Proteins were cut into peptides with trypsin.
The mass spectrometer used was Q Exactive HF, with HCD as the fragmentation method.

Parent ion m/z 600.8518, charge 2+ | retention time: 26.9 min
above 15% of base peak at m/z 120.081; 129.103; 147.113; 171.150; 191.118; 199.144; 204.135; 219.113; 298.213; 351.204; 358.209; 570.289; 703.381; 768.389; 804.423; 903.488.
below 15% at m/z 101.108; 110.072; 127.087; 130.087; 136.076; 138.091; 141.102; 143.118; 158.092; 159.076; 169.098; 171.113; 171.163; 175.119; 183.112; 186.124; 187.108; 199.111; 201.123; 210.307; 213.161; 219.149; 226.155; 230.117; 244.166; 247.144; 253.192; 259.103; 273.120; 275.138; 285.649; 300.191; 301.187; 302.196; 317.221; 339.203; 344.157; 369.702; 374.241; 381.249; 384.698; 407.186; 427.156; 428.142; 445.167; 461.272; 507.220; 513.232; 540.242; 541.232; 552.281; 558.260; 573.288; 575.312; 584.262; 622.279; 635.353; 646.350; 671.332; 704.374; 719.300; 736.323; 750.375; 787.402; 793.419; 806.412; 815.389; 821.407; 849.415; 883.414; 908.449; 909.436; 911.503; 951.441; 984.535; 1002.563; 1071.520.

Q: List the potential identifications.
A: {"VVVVTGANSGLGK": "99%"}

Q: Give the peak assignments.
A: imm(K) at 101.11; y1-H2O at 129.10; y1-NH3 at 130.09; int(GL-CO) at 143.12; y1 at 147.11; int(TG) at 159.08; int(GL) at 171.11; a2 at 171.15; int(VT-H2O) at 183.11; y2-H2O at 186.12; y2-NH3 at 187.11; b2 at 199.14; int(VT) at 201.12; y2 at 204.14; int(NSG) at 259.10; int(ANS) at 273.12; b3 at 298.21; y3-NH3 at 300.19; y3 at 317.22; int(TGAN) at 344.16; y4 at 374.24; y5 at 461.27; y6 at 575.31; y7 at 646.35; y8 at 703.38; y9-NH3 at 787.40; y9 at 804.42; y10 at 903.49; y11 at 1002.56

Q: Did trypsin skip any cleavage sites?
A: No missed sites.

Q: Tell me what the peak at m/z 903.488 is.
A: The ion y10 accounts for m/z 903.488: the last 10 residues (VTGANSGLGK), charge 1+.

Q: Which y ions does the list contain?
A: y1, y2, y3, y4, y5, y6, y7, y8, y9, y10 and y11.